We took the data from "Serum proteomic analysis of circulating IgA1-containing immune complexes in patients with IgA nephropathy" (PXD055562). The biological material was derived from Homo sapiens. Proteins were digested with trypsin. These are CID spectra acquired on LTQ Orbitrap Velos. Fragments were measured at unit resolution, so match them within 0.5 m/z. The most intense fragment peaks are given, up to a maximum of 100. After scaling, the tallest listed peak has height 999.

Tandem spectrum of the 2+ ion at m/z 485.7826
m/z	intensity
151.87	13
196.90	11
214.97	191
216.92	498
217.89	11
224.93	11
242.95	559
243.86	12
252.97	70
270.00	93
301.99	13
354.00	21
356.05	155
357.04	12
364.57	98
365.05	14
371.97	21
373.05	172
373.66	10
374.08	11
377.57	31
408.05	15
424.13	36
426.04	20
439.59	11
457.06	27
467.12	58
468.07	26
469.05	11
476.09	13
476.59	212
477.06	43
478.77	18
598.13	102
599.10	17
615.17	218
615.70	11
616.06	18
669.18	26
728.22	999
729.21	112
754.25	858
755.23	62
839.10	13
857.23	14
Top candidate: LELELRPT
Match probability: 99%
Modified residues: none; Explained intensity: 89%; Bonds covered: 5 of 7; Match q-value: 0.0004; Protein: Apolipoprotein B-100 (APOB, P04114); Protein's organism: Homo sapiens; Precursor neutral mass: 969.551 Da; Peptide ends: one end was not made by the enzyme
Peak annotations: [(728.22, "y6"), (754.25, "b6"), (242.95, "b2"), (216.92, "y2"), (615.17, "y5"), (476.59, "prec-H2O^2"), (214.97, "a2"), (373.05, "y3"), (356.05, "b3"), (729.21, "y6 M+1"), (598.13, "b5"), (364.57, "y6^2"), (755.23, "b6 M+1"), (467.12, "b4-H2O"), (377.57, "b6^2"), (457.06, "a4"), (426.04, "b7^2"), (599.10, "b5 M+1"), (357.04, "b3 M+1")]